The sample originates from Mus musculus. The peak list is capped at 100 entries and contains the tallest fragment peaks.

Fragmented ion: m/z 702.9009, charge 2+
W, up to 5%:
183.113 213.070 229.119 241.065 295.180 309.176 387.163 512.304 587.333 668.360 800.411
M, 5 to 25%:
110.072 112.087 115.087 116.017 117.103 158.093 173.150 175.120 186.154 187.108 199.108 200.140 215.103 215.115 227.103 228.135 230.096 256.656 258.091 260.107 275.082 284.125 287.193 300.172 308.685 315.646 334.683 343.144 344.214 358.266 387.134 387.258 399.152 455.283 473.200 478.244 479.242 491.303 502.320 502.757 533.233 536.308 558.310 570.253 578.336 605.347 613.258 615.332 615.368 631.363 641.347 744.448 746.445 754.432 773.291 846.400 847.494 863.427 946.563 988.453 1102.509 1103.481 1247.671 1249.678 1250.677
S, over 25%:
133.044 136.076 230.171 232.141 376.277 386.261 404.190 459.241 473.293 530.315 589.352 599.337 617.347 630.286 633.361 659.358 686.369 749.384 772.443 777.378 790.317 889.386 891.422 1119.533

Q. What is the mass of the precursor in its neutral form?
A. From (m/z − 1.00728) × 2 we get 1403.787 Da.

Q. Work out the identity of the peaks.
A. 376.277 = y1; 536.308 = y2; 633.361 = y3; 746.445 = y4; 847.494 = y5; 946.563 = y6; 287.193 = b1; 344.214 = b2; 459.241 = b3; 558.310 = b4; 659.358 = b5; 772.443 = b6; 358.266 = y1-H2O; 641.347 = b5-H2O; 754.432 = b6-H2O; 530.315 = a4; 631.363 = a5; 744.448 = a6; 133.044 = imm. C(cam); 230.171 = intact tag

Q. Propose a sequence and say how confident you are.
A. (+229.16)-GGN(+0.98)VTLPC(+57.02)K(+229.16)
Certainty: high, 99%
Lower-ranked matches: none found

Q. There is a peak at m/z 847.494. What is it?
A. m/z 847.494 is due to y5, that is, the last 5 residues (TLPCK), charge 1+.

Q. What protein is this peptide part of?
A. Hyaluronan and proteoglycan link protein 1 (Hapln1, Q9QUP5), residues 56 to 64.

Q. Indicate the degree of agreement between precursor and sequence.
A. That is an error of +1.7 ppm, since the calculated m/z is 702.8997.

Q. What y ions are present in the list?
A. y1, y2, y3, y4, y5 and y6.